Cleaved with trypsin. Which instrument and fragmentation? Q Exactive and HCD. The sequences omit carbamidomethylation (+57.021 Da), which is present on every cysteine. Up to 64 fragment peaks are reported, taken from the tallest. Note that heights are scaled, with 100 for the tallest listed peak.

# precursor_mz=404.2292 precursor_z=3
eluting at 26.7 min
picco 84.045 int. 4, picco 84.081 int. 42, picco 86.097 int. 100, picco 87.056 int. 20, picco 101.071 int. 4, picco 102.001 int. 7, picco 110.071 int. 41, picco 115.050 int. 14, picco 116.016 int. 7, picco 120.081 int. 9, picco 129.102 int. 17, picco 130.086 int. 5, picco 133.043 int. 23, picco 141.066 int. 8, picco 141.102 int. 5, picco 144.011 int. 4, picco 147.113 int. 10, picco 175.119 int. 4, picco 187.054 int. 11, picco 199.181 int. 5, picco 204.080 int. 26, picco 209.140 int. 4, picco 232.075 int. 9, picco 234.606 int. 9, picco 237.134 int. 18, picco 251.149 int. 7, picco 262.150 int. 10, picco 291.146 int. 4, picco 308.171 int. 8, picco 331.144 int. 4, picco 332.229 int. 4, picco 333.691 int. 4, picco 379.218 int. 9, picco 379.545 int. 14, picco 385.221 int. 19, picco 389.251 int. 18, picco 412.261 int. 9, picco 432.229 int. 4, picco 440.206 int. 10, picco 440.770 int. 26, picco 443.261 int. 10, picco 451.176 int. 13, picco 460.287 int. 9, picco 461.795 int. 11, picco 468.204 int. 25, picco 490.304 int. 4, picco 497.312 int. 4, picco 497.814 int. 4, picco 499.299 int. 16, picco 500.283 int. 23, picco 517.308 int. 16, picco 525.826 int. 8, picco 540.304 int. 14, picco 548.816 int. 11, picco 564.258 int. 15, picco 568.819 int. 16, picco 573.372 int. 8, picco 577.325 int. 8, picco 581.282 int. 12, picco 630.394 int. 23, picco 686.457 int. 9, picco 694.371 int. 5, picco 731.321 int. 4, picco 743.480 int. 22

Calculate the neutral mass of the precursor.
Multiplying (m/z − 1.00728) by 3 gives a neutral mass of 1209.666 Da.

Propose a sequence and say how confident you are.
CAVHLIQK(+114.04)K (99%)

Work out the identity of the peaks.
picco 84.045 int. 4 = imm. Q-NH3, picco 84.081 int. 42 = imm. K-NH3, picco 86.097 int. 100 = imm. L/I, picco 87.056 int. 20 = ?, picco 101.071 int. 4 = imm. Q, picco 102.001 int. 7 = ?, picco 110.071 int. 41 = imm. H, picco 115.050 int. 14 = ?, picco 116.016 int. 7 = ?, picco 120.081 int. 9 = ?, picco 129.102 int. 17 = y1-H2O+, picco 130.086 int. 5 = y1-NH3+, picco 133.043 int. 23 = a1+, picco 141.066 int. 8 = ?, picco 141.102 int. 5 = ?, picco 144.011 int. 4 = ?, picco 147.113 int. 10 = y1+, picco 175.119 int. 4 = ?, picco 187.054 int. 11 = ?, picco 199.181 int. 5 = ?, picco 204.080 int. 26 = a2+, picco 209.140 int. 4 = int. VH-CO, picco 232.075 int. 9 = b2+, picco 234.606 int. 9 = b4++, picco 237.134 int. 18 = int. VH, picco 251.149 int. 7 = int. HL, picco 262.150 int. 10 = ?, picco 291.146 int. 4 = b5++, picco 308.171 int. 8 = int. AVH, picco 331.144 int. 4 = b3+, picco 332.229 int. 4 = ?, picco 333.691 int. 4 = ?, picco 379.218 int. 9 = ?, picco 379.545 int. 14 = ?, picco 385.221 int. 19 = ?, picco 389.251 int. 18 = y2+, picco 412.261 int. 9 = ?, picco 432.229 int. 4 = ?, picco 440.206 int. 10 = a4+, picco 440.770 int. 26 = y6++, picco 443.261 int. 10 = ?, picco 451.176 int. 13 = ?, picco 460.287 int. 9 = ?, picco 461.795 int. 11 = ?, picco 468.204 int. 25 = b4+, picco 490.304 int. 4 = y7++, picco 497.312 int. 4 = ?, picco 497.814 int. 4 = ?, picco 499.299 int. 16 = y3-H2O+, picco 500.283 int. 23 = y3-NH3+, picco 517.308 int. 16 = y3+, picco 525.826 int. 8 = y8++, picco 540.304 int. 14 = ?, picco 548.816 int. 11 = ?, picco 564.258 int. 15 = ?, picco 568.819 int. 16 = ?, picco 573.372 int. 8 = ?, picco 577.325 int. 8 = ?, picco 581.282 int. 12 = b5+, picco 630.394 int. 23 = y4+, picco 686.457 int. 9 = ?, picco 694.371 int. 5 = b6+, picco 731.321 int. 4 = ?, picco 743.480 int. 22 = y5+

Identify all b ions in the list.
b2, b3, b4, b5 and b6.

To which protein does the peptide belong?
Cholesterol 25-hydroxylase (Ch25h, Q9Z0F5), residues 287 to 295.